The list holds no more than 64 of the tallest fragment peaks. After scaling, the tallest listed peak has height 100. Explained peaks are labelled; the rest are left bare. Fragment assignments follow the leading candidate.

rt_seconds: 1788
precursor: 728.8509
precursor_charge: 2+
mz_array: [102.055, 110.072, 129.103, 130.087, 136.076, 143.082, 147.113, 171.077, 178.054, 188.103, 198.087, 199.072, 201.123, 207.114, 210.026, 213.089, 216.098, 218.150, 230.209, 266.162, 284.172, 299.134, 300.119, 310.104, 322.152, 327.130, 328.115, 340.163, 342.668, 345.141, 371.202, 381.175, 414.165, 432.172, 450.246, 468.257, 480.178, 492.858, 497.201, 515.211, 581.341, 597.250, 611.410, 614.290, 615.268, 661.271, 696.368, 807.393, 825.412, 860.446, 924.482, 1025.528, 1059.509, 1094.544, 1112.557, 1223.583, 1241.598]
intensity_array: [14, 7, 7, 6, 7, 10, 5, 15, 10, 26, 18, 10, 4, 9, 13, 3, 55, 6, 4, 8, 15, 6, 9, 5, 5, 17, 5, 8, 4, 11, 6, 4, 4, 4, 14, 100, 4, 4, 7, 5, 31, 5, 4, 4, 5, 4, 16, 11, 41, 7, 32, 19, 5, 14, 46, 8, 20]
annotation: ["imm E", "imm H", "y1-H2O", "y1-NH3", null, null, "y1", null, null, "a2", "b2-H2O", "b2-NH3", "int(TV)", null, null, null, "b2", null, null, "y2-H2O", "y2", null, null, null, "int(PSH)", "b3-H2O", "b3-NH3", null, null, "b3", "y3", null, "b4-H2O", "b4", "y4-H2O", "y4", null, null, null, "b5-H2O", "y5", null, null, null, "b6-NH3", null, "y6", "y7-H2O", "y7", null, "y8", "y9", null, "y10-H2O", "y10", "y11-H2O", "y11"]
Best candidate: NTESTVEDIPSHK (very high)
PTMs: none | Calculated monoisotopic mass: 1455.6842 Da | Mass error: +2.1 ppm | Bond coverage: 11 of 12

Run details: The peptides come from proteins digested with trypsin. Fragmentation: HCD; instrument: Q Exactive.